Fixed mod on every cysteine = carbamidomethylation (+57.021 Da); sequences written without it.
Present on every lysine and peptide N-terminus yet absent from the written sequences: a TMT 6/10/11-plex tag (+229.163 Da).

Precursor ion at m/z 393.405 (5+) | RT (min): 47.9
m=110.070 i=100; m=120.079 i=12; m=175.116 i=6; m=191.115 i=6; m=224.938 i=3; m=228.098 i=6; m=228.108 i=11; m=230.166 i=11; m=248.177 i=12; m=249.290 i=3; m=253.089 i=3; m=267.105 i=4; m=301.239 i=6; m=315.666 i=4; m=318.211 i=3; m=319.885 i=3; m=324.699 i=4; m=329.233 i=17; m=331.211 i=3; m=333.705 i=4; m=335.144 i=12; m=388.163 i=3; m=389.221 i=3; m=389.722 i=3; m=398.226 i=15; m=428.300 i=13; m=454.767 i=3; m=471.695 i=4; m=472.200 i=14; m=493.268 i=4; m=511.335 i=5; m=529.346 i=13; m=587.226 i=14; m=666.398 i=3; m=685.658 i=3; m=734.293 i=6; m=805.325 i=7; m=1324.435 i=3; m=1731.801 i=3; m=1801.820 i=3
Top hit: VVTHELIHAFDHCR (0.99)
Molecular formula: C84[13C]4H136N25[15N]O23S
Monoisotopic mass: 1962.0097 Da
Bonds covered: 13 of 13
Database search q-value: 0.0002
Organism: Mus musculus
Neutral mass: 1961.989 Da
Labelled peaks:
- H immonium, 110.070
- F immonium, 120.079
- y1, 175.116
- whole tag, 230.166
- internal DH, 253.089
- internal HE, 267.105
- a1, 301.239
- b4-H2O++, 324.699
- b1, 329.233
- b4++, 333.705
- y2, 335.144
- b5-H2O++, 389.221
- b5++, 398.226
- b2, 428.300
- b6++, 454.767
- y7++, 471.695
- y3, 472.200
- internal HELI, 493.268
- b3-H2O, 511.335
- b3, 529.346
- y4, 587.226
- b4, 666.398
- y5, 734.293
- y6, 805.325

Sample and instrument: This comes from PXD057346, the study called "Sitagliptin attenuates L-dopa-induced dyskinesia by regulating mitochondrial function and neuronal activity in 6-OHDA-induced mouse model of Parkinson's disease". The specimen is from Mus musculus. Sample conditions: run type: fraction series; material: striatum; mixed conditions: vehicle + L-dopa and sitagliptin + L-dopa; fraction: fraction 07. Digestion enzyme: trypsin. Mass spectrometer: Orbitrap Exploris 240. Fragmentation method: HCD.